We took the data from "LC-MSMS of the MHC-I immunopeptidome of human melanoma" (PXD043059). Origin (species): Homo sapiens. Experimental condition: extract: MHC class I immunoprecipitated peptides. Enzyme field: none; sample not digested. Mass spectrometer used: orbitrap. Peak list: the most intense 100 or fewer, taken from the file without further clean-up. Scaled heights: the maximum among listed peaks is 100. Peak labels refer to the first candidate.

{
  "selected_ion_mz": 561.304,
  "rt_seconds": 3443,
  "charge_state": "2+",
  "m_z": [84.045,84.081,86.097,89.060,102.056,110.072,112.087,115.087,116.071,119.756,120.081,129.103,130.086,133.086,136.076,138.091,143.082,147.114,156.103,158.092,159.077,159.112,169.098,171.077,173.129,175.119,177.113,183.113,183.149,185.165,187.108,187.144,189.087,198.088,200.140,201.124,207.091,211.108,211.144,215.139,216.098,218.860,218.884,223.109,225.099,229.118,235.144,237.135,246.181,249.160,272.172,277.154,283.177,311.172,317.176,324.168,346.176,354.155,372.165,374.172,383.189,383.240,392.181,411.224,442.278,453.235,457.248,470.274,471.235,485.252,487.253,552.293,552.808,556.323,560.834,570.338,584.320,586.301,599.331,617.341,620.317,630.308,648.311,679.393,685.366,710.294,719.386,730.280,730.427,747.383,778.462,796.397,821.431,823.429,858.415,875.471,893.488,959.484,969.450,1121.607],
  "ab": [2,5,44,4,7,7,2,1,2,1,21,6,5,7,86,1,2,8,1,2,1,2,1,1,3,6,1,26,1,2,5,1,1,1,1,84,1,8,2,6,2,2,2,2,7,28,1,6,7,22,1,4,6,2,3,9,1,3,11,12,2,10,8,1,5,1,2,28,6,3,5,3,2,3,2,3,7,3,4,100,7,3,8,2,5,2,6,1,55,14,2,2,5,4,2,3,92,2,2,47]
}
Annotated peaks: 147.114 = y(1) +K; 246.181 = y(2) +V; 383.240 = y(3) +H; 470.274 = y(4) +S; 617.341 = y(5) +F; 730.427 = y(6) +L; 893.488 = y(7) +Y; 229.118 = b(2) +EV; 392.181 = b(3) +Y; 129.103 = y(1)-H2O; 130.086 = y(1)-NH3; 599.331 = y(5)-H2O; 875.471 = y(7)-H2O; 211.108 = b(2)-H2O; 374.172 = b(3)-H2O; 487.253 = b(4)-H2O; 858.415 = b(7)-H2O; 102.056 = a(1); 201.124 = a(2); 552.293 = prec-H2O(2+); 1121.607 = prec; 225.099 = internal SH; 237.135 = internal HV; 249.160 = internal YL-CO; 277.154 = internal YL; 324.168 = internal SHV; 354.155 = internal FSH-H2O; 372.165 = internal FSH; 471.235 = internal FSHV; 485.252 = internal LFSH; 84.045 = imm(E-H2O); 84.081 = imm(K-NH3); 86.097 = imm(L/I); 110.072 = imm(H); 120.081 = imm(F); 136.076 = imm(Y)
Top hit: EVYLFSHVK (prob. 0.99)
Elemental formula: C54H80N12O14 | Theoretical neutral mass: 1120.5917 Da | Explained intensity: 79% | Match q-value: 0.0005 | Protein: S phase cyclin A-associated protein in the endoplasmic reticulum (SCAPER, Q9BY12) | Position in protein: 804-812 | Precursor neutral mass: 1120.593 Da